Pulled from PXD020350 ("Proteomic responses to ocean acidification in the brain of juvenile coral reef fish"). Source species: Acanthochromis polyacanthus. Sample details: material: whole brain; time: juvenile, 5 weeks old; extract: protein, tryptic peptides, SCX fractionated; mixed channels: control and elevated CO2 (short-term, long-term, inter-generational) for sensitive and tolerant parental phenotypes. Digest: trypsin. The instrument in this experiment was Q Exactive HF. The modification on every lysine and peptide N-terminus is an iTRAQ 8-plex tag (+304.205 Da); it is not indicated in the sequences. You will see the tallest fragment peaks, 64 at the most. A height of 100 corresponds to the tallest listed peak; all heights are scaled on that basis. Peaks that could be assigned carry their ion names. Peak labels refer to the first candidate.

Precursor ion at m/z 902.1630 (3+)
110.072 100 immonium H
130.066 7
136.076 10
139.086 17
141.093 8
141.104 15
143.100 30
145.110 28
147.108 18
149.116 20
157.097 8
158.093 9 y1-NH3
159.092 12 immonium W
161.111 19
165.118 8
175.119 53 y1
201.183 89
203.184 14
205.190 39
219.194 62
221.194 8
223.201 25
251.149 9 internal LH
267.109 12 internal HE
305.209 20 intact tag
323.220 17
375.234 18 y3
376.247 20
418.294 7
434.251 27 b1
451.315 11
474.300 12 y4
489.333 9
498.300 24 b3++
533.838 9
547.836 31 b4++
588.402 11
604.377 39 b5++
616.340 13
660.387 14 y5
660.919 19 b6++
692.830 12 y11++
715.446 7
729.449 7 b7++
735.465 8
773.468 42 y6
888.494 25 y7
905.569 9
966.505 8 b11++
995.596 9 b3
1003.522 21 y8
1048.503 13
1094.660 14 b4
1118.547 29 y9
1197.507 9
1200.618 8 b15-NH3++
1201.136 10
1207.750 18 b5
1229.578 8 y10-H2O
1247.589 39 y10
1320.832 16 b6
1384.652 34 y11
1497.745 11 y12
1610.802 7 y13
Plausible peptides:
* EKEVLLHEDDDLWVSLR	99%
Elemental formula: C107[13C]14H194N30[15N]2O37
Precursor error: -0.8 ppm
Cleavages seen: 14 of 16
Neutral mass: 2703.467 Da